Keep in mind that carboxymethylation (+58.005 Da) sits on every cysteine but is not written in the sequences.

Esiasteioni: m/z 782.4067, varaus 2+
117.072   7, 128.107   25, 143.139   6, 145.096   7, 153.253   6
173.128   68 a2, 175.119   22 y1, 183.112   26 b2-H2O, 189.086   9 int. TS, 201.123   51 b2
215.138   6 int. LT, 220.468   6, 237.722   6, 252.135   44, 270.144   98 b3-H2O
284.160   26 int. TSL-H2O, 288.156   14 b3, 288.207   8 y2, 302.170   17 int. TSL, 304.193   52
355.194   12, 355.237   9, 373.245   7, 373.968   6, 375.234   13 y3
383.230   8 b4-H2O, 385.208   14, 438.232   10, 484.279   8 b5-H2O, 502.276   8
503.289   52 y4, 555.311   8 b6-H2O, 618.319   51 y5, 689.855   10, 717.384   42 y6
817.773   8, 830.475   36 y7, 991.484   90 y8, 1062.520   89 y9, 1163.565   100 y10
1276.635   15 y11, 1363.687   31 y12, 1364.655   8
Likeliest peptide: VTSLTACLVDQSLR (0.99)
Modified residues: only the fixed ones; Chemical formula: C65H114N18O24S; Calculated mass: 1562.7974 Da; Precursor error: +0.9 ppm; Intensity explained: 78%; Bonds covered: 12 of 13; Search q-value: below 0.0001; Protein match: Thy-1 membrane glycoprotein (THY1, A0A5F4WGV9)

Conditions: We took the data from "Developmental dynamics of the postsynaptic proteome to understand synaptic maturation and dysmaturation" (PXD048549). The study's record names Callithrix jacchus and Mus musculus. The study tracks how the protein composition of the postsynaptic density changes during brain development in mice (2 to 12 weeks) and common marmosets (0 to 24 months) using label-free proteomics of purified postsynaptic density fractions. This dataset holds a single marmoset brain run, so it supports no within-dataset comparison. Recorded for this sample: health: normal; time: adult; extract: postsynaptic density fraction. The sample was digested using trypsin. Fragment spectra were generated by HCD and measured on Q Exactive HF-X.